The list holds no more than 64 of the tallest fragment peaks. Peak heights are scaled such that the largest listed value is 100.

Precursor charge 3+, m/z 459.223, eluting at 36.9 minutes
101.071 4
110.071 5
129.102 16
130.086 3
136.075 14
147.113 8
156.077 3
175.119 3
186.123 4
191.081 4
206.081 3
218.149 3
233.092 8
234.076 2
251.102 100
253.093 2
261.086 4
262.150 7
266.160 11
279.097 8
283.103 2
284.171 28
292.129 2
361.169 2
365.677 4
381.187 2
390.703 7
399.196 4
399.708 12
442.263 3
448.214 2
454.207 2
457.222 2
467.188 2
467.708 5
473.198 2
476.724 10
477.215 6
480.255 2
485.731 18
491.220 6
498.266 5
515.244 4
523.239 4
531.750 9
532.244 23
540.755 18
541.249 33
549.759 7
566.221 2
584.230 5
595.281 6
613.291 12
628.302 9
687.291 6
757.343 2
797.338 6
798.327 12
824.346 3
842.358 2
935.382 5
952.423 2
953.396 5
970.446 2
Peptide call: [Acetyl]-RNLSDEKNDSR
Posterior probability: 30%
Assignments: 175.119 (y1); 262.150 (y2); 365.677 (y6-18^2+); 491.220 (y4); 628.302 (b5); 757.343 (b6)

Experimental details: Yeast (Saccharomyces cerevisiae) strains expressing HA-tagged Tom40 or a Tom40-18 variant were compared with a pdr5-deletion strain carrying the empty p426-ADH vector, four replicates each. The design likely probes proteins associated with the mitochondrial outer membrane translocase Tom40. Enzyme: trypsin. Fragmentation technique: HCD.